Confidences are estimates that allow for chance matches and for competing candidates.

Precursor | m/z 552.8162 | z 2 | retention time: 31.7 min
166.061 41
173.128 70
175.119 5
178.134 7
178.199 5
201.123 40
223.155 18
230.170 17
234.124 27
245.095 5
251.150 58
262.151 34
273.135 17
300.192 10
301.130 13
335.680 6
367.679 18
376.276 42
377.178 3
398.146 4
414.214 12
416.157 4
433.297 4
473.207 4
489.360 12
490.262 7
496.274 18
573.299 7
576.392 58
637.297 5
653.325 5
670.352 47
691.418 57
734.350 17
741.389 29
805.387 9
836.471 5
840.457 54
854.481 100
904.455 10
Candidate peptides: {"IHYDSIK[TMT6plex]": "99%"}
Chemical formula: C48[13C]4H82N11[15N]O14
Explained intensity: 60%
Backbone bonds with an ion: 6 of 6
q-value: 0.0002
Protein: Dimethylglycine dehydrogenase, mitochondrial (Dmgdh, Q9DBT9)
Residues whose order the peaks leave open: none
Annotated peaks:
mz,ion
376.276,y1 +K[TMT6plex]
489.360,y2 +I
576.392,y3 +S
691.418,y4 +D
854.481,y5 +Y
496.274,y6²⁺ +H
251.150,b2 +IH
414.214,b3 +Y
836.471,y5-H2O
223.155,a2
173.128,internal-SI-CO
201.123,internal-SI
273.135,internal-HY-CO
301.130,internal-HY
416.157,internal-HYD
230.170,cleaved tag

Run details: The sample comes from Mus musculus. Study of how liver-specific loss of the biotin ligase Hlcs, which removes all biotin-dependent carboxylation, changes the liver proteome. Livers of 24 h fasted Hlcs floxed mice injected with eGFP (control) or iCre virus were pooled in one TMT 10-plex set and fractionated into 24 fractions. Experimental condition: run type: fraction series; material: liver; genotype: Hlcs floxed; time: 24 h fasted; tmt mix: eGFP-injected control and iCre-injected Hlcs liver knockout; fraction: 19. Cleavage enzyme: trypsin. These are HCD spectra acquired on Orbitrap Fusion Lumos.